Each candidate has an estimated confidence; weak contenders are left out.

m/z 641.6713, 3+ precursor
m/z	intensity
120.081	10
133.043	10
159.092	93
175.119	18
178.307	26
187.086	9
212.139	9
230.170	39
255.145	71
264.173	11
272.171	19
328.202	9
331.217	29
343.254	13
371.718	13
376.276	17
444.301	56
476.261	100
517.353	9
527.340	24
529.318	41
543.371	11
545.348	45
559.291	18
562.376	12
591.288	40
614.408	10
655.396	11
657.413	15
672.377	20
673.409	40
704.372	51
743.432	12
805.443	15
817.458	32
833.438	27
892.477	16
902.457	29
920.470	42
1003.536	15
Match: [+229.1629]-TLTQC[+57.0215]SWLLDGFPR
Conf.: very high, 99%
PTMs: a TMT 6/10/11-plex tag on the N-terminus and carbamidomethylation on C5 | Formula: C84[13C]4H136N21[15N]O24S | Calculated mass: 1921.9923 Da | Mass error: -0.1 ppm | Backbone bonds with an ion: 12 of 13 | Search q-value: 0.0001 | Precursor neutral mass: 1921.992 Da | Residues the ladder does not order: G11-F12
Matched peaks:
120.081	10	imm. F
133.043	10	imm. C(cam)
159.092	93	imm. W
175.119	18	y1
178.307	26	n/a
187.086	9	n/a
212.139	9	n/a
230.170	39	tag ion
255.145	71	y2-NH3
264.173	11	n/a
272.171	19	y2
328.202	9	n/a
331.217	29	b1
343.254	13	n/a
371.718	13	n/a
376.276	17	n/a
444.301	56	b2
476.261	100	y4
517.353	9	a3
527.340	24	b3-H2O
529.318	41	n/a
543.371	11	n/a
545.348	45	b3
559.291	18	n/a
562.376	12	n/a
591.288	40	y5
614.408	10	n/a
655.396	11	b4-H2O
657.413	15	n/a
672.377	20	n/a
673.409	40	b4
704.372	51	y6
743.432	12	n/a
805.443	15	a5
817.458	32	y7
833.438	27	b5
892.477	16	a6
902.457	29	b6-H2O
920.470	42	b6
1003.536	15	y8

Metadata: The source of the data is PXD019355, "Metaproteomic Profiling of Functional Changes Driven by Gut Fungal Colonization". The sample comes from Mus musculus. Digestion of the proteins employed trypsin. Spectra from Orbitrap Fusion Lumos, fragmentation method HCD.